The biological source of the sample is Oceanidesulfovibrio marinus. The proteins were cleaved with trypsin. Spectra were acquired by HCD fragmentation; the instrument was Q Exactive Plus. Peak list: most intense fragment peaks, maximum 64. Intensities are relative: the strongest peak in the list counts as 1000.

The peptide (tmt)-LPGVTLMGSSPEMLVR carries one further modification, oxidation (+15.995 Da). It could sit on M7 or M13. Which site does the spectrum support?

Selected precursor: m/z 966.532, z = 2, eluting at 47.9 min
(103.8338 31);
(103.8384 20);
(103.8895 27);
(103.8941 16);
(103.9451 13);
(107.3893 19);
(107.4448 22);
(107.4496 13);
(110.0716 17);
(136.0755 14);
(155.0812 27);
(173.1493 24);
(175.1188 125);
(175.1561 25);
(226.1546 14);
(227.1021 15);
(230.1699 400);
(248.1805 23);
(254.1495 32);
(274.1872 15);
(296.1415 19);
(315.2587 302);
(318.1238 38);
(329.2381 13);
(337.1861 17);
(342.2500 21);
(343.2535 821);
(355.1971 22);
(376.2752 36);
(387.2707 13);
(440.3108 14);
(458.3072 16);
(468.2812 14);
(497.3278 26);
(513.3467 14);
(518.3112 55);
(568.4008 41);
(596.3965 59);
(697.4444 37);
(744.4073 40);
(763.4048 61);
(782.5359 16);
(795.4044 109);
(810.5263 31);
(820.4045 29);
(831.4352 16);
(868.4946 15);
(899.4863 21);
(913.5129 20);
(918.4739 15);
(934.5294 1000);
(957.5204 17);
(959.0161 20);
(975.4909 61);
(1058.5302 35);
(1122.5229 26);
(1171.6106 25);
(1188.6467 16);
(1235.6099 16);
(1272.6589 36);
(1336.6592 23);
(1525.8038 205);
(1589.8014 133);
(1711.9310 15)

(tmt)-LPGVTLM(ox)GSSPEMLVR, with M7 as the site. y4+ at 518.3112, y6+ at 744.4073 and y9+ at 975.4909 can be matched with the modification on M7, but not with it on M13.

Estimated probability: 0.99
Peak identities: {"internal PG": 155.08, "y1+": 175.12, "internal PE": 227.10, "whole tag": 230.17, "internal PGV": 254.15, "y2+": 274.19, "a1+": 315.26, "b1+": 343.25, "internal PGVT": 355.20, "y3+": 387.27, "b2+": 440.31, "internal PGVTL": 468.28, "b3+": 497.33, "y4+": 518.31, "a4+": 568.40, "b4+": 596.40, "b5+": 697.44, "y6+": 744.41, "y15-CH4SO++": 763.40, "a6+": 782.54, "y15++": 795.40, "b6+": 810.53, "y7+": 831.44, "y8+": 918.47, "p-CH4SO++": 934.53, "p-H2O++": 957.52, "y9+": 975.49, "y10-CH4SO+": 1058.53, "y10+": 1122.52, "y11-CH4SO+": 1171.61, "b10+": 1188.65, "y11+": 1235.61, "y12-CH4SO+": 1272.66, "y12+": 1336.66, "y15-CH4SO+": 1525.80, "y15+": 1589.80}